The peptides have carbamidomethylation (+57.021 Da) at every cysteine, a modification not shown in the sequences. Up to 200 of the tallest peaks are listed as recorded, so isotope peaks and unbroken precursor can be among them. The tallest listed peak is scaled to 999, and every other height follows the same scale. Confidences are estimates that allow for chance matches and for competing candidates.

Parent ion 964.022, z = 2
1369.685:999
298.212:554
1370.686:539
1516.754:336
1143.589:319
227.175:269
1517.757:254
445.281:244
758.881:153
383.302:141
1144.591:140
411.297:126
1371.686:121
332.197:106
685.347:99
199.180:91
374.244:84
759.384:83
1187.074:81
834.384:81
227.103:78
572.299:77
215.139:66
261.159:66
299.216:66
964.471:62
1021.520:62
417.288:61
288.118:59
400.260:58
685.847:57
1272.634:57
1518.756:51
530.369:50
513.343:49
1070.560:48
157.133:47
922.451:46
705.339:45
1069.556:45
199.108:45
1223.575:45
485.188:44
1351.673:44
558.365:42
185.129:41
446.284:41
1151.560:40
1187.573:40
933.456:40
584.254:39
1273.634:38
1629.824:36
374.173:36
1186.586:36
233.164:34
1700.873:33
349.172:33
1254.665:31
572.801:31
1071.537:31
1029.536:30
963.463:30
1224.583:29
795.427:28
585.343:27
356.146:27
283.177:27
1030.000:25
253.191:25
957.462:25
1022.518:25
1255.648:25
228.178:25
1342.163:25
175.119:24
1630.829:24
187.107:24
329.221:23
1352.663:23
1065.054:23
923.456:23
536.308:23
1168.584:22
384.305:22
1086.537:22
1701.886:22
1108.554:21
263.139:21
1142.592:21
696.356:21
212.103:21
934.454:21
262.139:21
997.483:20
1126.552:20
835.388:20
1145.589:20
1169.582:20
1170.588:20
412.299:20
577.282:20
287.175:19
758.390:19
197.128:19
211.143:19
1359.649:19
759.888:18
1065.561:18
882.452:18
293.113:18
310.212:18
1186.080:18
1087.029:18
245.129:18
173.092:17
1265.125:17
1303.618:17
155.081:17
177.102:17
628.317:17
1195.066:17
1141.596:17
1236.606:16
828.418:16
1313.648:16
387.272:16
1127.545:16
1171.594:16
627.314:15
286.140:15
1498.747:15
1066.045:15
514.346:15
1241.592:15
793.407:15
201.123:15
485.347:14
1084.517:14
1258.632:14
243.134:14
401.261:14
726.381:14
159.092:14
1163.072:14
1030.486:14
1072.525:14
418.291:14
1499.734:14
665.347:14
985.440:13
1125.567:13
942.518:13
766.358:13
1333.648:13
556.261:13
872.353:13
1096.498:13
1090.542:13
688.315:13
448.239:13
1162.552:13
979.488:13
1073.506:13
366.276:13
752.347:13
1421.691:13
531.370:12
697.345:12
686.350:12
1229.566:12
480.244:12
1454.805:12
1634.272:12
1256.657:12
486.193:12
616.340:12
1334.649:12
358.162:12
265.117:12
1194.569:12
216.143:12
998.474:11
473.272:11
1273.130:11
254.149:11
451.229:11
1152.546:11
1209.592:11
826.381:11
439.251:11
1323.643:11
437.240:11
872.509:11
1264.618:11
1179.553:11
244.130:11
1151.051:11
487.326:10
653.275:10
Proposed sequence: LLAIFPEPLVEQEVSDK
Confidence in the match: almost certain
Modifications: none; Molecular formula: C89H143N19O28; Calculated mass: 1926.0350 Da; Cleavages seen: 13 of 16; Protein: Tryptophan synthase beta chain 2 (trpB2, O67409); Position in protein: 43-59; Taxon: Aquifex aeolicus; Measured neutral mass: 1926.029 Da
Ions assigned: 157.133 is int(LA-CO); 185.129 is int(LA); 187.107 is int(VS); 199.108 is int(PE-CO); 199.180 is a2; 211.143 is int(PL); 227.103 is int(PE); 227.175 is b2; 228.178 is b2 13C; 233.164 is int(IF-CO); 244.130 is y2-H2O; 245.129 is int(FP); 261.159 is int(IF); 262.139 is y2; 298.212 is b3; 299.216 is b3 13C; 310.212 is int(PLV); 332.197 is int(AIF); 349.172 is y3; 374.173 is int(FPE); 383.302 is a4; 384.305 is a4 13C; 411.297 is b4; 412.299 is b4 13C; 437.240 is int(PEPL); 445.281 is int(LAIF); 446.284 is int(LAIF) 13C; 448.239 is y4; 530.369 is a5; 531.370 is a5 13C; 536.308 is int(PEPLV); 558.365 is b5; 572.299 is y10(2+); 572.801 is y10(2+) 13C; 577.282 is y5; 665.347 is int(PEPLVE); 685.347 is y12(2+); 685.847 is y12(2+) 13C; 686.350 is y12(2+) 13C2; 688.315 is y6-NH3; 696.356 is int(PLVEQE); 705.339 is y6; 758.881 is y13(2+); 759.384 is y13(2+) 13C; 759.888 is y13(2+) 13C2; 834.384 is y7; 835.388 is y7 13C; 933.456 is y8; 934.454 is y8 13C; 1143.589 is y10; 1144.591 is y10 13C; 1145.589 is y10 13C2; 1272.634 is y11; 1273.634 is y11 13C; 1351.673 is y12-H2O; 1369.685 is y12; 1370.686 is y12 13C; 1371.686 is y12 13C2; 1498.747 is y13-H2O; 1516.754 is y13; 1517.757 is y13 13C; 1518.756 is y13 13C2; 1629.824 is y14; 1630.829 is y14 13C; 1700.873 is y15; 1701.886 is y15 13C

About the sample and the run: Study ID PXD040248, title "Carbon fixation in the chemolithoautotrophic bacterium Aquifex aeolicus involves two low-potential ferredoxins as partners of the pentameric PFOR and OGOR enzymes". Organism of origin: Aquifex aeolicus. Shotgun proteomic profiling of the chemolithoautotrophic hyperthermophile Aquifex aeolicus grown on hydrogen, thiosulfate and CO2, to check which carbon fixation enzymes (reverse TCA cycle, putative Wood-Ljungdahl-like pathway) are produced. These two runs are duplicate total-protein extracts prepared with the S-Trap method; there is no experimental contrast. Sample conditions: strain: VF5; material: cells; medium: SME mineral medium with thiosulfate under H2/CO2; time: late exponential phase; extract: total protein extract (5% SDS), S-Trap digestion. Digestion: trypsin. Fragmentation: HCD; instrument: Q Exactive.